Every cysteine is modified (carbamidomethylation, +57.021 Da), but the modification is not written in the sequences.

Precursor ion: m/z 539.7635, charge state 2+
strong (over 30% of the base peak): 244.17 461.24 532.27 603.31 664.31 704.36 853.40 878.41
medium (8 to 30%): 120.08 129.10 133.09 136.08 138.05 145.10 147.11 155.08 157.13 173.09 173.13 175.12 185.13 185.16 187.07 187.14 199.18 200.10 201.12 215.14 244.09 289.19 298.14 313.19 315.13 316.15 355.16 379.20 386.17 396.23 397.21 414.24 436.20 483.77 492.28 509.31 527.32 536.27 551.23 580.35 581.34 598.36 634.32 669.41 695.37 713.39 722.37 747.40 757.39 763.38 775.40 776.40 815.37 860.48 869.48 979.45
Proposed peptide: VTDVLDTCR
Confidence: 99%
Formula: C43H75N13O17S
Share of listed intensity explained: 22%
Bonds covered: 7 of 8
Precursor neutral mass: 1077.512 Da
Order not fixed by the main ion series: T7-C8
Peak annotations:
a_2	173.13
y_1	175.12
b_2	201.12
b_3-H2O	298.14
b_3	316.15
b_4-H2O	397.21
y_3	436.20
y_4	551.23
y_5	664.31
y_6	763.38
y_7	878.41
y_8	979.45
Looks chimeric with: QALTLADQATAAGDAAK (3+), giving y_1 147.11, b_2 200.10, y_3 289.19, b_3 313.19, b_4 414.24, y_5 461.24, b_5 527.32, y_6 532.27, b_6 598.36, y_7 603.31, y_8 704.36, y_9 775.40

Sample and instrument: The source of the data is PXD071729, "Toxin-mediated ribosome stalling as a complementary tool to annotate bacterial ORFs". The sample was prepared from Mycobacterium tuberculosis H37Rv. The peptides result from digestion with trypsin. MS instrument: Orbitrap Eclipse.